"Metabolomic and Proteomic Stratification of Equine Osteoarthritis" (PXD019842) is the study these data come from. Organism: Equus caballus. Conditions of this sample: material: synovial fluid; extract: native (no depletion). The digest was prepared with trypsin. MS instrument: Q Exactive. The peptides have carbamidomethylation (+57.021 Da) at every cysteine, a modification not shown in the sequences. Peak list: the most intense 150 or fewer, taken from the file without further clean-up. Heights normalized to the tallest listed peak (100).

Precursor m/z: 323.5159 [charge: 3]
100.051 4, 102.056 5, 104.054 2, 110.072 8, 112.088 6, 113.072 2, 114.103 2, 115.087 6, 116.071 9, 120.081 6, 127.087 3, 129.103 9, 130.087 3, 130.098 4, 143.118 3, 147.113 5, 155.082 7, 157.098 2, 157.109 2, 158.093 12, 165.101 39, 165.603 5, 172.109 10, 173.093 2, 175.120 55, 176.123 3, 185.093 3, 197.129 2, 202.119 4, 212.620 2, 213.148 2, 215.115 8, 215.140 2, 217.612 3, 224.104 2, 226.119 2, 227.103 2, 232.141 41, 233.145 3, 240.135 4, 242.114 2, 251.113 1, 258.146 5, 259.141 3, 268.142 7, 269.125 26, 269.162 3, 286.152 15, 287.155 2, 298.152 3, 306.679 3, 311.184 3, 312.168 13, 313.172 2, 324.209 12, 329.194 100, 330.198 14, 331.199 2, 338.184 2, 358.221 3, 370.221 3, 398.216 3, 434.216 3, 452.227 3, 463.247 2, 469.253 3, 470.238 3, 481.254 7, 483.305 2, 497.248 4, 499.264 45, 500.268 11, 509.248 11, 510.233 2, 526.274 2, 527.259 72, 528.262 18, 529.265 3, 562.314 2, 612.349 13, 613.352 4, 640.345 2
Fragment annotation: a(1) = 102.06 | imm R-17 = 112.09 | int. PG-28 = 127.09 | int. PG = 155.08 | int. PS-28 = 157.10 | y(1)-18 = 157.11 | y(1)-17 = 158.09 | y(3)^2+ = 165.10 | y(3)^2+ M+1 = 165.60 | y(1) = 175.12 | y(1) M+1 = 176.12 | int. PS = 185.09 | y(2)-17 = 215.12 | int. PSG-18 = 224.10 | y(2) = 232.14 | y(2) M+1 = 233.15 | int. SGI-18 = 240.14 | int. PSG = 242.11 | int. SGI = 258.15 | b(2)-18 = 268.14 | b(2)-17 = 269.13 | b(2) = 286.15 | b(2) M+1 = 287.16 | y(3)-18 = 311.18 | y(3)-17 = 312.17 | y(3)-17 M+1 = 313.17 | y(3) = 329.19 | y(3) M+1 = 330.20 | y(3) M+2 = 331.20 | int. RPSG = 398.22 | b(4)-18 = 452.23 | b(4) = 470.24 | a(5) = 499.26 | a(5) M+1 = 500.27 | b(5)-18 = 509.25 | b(5)-17 = 510.23 | b(5) = 527.26 | b(5) M+1 = 528.26 | b(5) M+2 = 529.27 | a(6) = 612.35 | a(6) M+1 = 613.35 | b(6) = 640.35
Likeliest peptide: ERPSGIPGR
Confidence: 0.99
Mass error: +6.1 ppm; Source protein: Ig-like domain-containing protein (A0A3Q2I2H1); Protein positions: 52-60; Species: Equus caballus; Observed mass: 967.526 Da; Specificity: one end was not made by the enzyme; Order not shown by the fragments: E1-R2, P3-S4